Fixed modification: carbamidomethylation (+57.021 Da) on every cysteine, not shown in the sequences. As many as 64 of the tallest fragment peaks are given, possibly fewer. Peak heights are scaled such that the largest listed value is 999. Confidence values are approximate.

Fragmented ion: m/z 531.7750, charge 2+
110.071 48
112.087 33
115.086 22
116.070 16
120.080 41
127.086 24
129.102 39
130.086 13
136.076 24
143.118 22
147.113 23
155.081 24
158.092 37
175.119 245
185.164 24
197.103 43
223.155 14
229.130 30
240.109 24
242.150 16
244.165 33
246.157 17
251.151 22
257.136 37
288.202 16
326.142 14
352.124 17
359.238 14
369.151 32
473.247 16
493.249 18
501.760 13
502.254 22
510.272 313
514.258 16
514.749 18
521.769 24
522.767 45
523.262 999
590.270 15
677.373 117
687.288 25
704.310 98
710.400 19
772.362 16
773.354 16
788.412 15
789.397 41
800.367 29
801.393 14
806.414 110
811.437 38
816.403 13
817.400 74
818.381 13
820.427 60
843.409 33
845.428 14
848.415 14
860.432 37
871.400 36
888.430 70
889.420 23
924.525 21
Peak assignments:
112.087 → immonium R-NH3
120.080 → immonium F
158.092 → y_1-NH3+
175.119 → y_1+
229.130 → y_2-NH3+
240.109 → b_2-NH3+
246.157 → y_2+
257.136 → b_2+
359.238 → y_3+
369.151 → b_3-NH3+
473.247 → y_8-NH3++
522.767 → p-H2O++
523.262 → p-NH3++
590.270 → b_5+
677.373 → y_6+
687.288 → b_6-NH3+
704.310 → b_6+
788.412 → y_7-H2O+
789.397 → y_7-NH3+
800.367 → b_7-NH3+
806.414 → y_7+
817.400 → b_7+
860.432 → a_8+
871.400 → b_8-NH3+
888.430 → b_8+
Sequences that fit:
1) [Carbamyl]-GREFGNLAR [fair]
Precursor neutral mass: 1061.535 Da

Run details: Species in the dataset: Homo sapiens and Mus musculus. The protein sample was treated with trypsin for digestion. Peptides were fragmented with HCD.